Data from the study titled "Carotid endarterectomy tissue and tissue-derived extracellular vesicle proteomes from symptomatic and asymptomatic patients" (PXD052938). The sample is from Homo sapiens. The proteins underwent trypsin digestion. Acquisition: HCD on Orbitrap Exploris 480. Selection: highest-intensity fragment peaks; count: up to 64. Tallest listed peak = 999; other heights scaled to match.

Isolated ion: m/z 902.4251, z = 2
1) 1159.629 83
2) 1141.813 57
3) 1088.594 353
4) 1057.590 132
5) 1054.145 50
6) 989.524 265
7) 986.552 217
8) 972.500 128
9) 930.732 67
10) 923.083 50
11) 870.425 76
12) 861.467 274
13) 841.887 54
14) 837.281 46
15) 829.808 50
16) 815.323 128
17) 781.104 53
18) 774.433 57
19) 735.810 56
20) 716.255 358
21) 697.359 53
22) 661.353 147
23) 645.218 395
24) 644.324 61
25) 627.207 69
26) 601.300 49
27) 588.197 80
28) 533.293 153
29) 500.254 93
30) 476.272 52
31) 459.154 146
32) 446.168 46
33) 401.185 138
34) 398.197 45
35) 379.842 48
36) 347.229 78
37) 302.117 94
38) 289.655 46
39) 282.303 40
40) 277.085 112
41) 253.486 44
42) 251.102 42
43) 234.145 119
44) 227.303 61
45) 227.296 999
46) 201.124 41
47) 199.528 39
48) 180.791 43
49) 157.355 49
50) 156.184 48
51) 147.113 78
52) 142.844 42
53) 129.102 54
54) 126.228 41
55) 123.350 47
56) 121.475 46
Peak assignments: 147.113 is y1 +K | 234.145 is y2 +S | 347.229 is y3 +L | 476.272 is y4 +E | 533.293 is y5 +G | 661.353 is y6 +Q | 774.433 is y7 +I | 861.467 is y8 +S | 989.524 is y9 +Q | 1088.594 is y10 +V | 1159.629 is y11 +A | 459.154 is b4 | 588.197 is b5 +E | 645.218 is b6 +G | 716.255 is b7 +A | 815.323 is b8 +V | 129.102 is y1-H2O | 644.324 is y6-NH3 | 972.500 is y9-NH3 | 627.207 is b6-H2O | 870.425 is precursor-CH4SO 2+ | 201.124 is SI internal | 277.085 is EM(+15.99) internal
Sequences that fit:
1. (-17.03)-QAEM(+15.99)EGAVQSIQGELSK (99%)
PTMs: cyclisation to pyroglutamate on the N-terminus and oxidation on M4
Elemental formula: C74H122N20O30S
Theoretical neutral mass: 1802.8356 Da
Matched intensity: 53%
Bond coverage: 13 of 16
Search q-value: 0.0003
Protein match: Caveolae-associated protein 1 (CAVIN1, Q6NZI2)
Residues: 79-95
Observed mass: 1802.836 Da
Residues the ladder does not order: Q1-M4